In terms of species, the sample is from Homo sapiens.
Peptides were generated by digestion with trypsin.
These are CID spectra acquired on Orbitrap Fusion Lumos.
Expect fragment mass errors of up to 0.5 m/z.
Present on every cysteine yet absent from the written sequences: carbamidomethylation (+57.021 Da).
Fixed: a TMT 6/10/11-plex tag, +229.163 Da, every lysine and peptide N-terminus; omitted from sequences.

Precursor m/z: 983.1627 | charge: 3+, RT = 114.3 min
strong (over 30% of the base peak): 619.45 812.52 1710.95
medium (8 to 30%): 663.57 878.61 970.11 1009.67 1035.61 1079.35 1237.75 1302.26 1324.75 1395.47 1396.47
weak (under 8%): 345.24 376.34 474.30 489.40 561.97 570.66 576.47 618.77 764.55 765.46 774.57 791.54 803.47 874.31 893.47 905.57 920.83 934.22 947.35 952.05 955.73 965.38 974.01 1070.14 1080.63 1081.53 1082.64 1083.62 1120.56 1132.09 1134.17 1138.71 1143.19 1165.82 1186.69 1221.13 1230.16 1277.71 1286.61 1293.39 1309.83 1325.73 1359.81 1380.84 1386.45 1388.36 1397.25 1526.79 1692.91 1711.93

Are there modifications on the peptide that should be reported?
No, there is none to report.

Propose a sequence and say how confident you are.
DESGFKDPSSDWEMSQSSIK 99%

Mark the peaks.
345.24 b1 | 376.34 y1 | 474.30 b2 | 489.40 y2 | 561.97 b6²⁺ | 576.47 y3 | 619.45 b7²⁺ | 663.57 y4 | 765.46 b5 | 774.57 y5-NH3 | 791.54 y5 | 803.47 b11-H2O²⁺ | 812.52 b11²⁺ | 878.61 y6 | 905.57 b12²⁺ | 970.11 b13²⁺ | 1009.67 y7 | 1035.61 b14²⁺ | 1070.14 b15-H2O²⁺ | 1079.35 b15²⁺ | 1134.17 b16-H2O²⁺ | 1138.71 y8 | 1143.19 b16²⁺ | 1165.82 y16²⁺ | 1186.69 b17²⁺ | 1221.13 b18-H2O²⁺ | 1230.16 b18²⁺ | 1237.75 b7 or y18²⁺ | 1277.71 b19-H2O²⁺ | 1286.61 b19²⁺ | 1302.26 y19²⁺ | 1324.75 y9 | 1325.73 y9 iso1 | 1526.79 y11 | 1692.91 y13-H2O | 1710.95 y13 | 1711.93 y13 iso1

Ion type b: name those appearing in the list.
b1, b2, b5, b6, b7, b11, b12, b13, b14, b15, b16, b17, b18 and b19.

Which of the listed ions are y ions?
y1, y2, y3, y4, y5, y6, y7, y8, y9, y11, y13, y16 and y19.

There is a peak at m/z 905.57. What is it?
The ion b12²⁺ accounts for m/z 905.57: the first 12 residues (DESGFKDPSSDW), charge 2+.